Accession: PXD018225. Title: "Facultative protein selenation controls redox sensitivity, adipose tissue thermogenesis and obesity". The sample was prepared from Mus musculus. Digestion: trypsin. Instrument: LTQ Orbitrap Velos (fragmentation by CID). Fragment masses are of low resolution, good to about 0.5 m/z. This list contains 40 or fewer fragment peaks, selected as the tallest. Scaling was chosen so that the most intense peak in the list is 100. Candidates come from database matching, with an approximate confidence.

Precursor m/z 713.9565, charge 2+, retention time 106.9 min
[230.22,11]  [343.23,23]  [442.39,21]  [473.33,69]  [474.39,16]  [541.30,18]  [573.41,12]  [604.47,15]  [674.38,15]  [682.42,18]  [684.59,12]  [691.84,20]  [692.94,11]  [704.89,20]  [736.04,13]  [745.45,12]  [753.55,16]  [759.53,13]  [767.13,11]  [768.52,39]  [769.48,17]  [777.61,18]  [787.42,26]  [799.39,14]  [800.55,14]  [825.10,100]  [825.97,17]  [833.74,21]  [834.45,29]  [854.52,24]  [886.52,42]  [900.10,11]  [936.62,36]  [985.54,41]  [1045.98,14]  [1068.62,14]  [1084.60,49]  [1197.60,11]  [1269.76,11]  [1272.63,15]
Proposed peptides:
1) (tmt)-LVMTLVPVGLR (prob. 99%)
Calculated monoisotopic mass: 1425.8944 Da
Intensity explained: 34%
Cleavages seen: 6 of 10
Organism: Mus musculus
Measured neutral mass: 1425.898 Da
Peak identities: {"1084.60": "y10+", "886.52": "b6+", "985.54": "y9+", "787.42": "b5+", "854.52": "y8+", "343.23": "b1+", "442.39": "b2+", "704.89": "precursor-H2O++", "541.30": "y5+", "753.55": "y7+", "674.38": "b4+", "573.41": "b3+"}